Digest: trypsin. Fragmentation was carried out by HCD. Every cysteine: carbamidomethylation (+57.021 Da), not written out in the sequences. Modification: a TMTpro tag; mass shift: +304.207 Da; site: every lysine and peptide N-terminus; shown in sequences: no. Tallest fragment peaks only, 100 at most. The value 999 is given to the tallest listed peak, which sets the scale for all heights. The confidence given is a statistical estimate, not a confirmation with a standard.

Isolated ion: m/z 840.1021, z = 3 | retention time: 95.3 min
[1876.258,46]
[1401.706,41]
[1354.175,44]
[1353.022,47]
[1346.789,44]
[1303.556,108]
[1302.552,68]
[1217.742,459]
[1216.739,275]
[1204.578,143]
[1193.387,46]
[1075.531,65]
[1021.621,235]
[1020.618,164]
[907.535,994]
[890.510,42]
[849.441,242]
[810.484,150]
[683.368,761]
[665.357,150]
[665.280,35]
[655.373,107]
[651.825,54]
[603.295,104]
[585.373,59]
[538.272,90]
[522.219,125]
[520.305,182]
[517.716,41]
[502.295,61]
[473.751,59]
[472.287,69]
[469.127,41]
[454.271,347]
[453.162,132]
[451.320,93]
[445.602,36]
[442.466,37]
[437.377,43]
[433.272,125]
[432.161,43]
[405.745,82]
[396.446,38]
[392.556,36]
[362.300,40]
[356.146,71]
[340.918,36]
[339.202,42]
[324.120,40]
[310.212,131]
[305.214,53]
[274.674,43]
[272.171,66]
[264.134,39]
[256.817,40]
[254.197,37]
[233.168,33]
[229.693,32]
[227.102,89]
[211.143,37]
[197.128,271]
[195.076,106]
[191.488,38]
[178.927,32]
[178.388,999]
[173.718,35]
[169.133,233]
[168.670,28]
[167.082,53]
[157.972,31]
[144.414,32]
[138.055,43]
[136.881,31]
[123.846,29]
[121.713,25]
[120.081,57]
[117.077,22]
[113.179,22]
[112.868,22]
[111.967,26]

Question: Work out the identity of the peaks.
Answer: y2 +PR (272.171) | y4 +SL (472.287) | y5 +L (585.373) | y7 +PQ (810.484) | y7^2 (405.745) | y8 +P (907.535) | y8^2 (454.271) | y9 +L (1020.618) | y11 +PV (1216.739) | b1 +Q (433.272) | b2 +S (520.305) | b3 +Y (683.368) | b8 (1302.552) | y8-NH3 (890.510) | b2-H2O (502.295) | b3-H2O (665.357) | b5-H3PO4 (849.441) | b7-H3PO4 (1075.531) | b8-H3PO4 (1204.578) | a3 (655.373) | int. PV-CO (169.133) | int. PV (197.128) | int. LP (211.143) | int. PE (227.102) | int. PVL (310.212) | int. PQL (339.202) | int. PEE (356.146) | whole tag (305.214) | b8 M+1 (1303.556)

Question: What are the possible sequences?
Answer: QSYPS(ph)PEEPVLPPQLSLPR
Certainty: 99%
Lower-ranked matches: n/a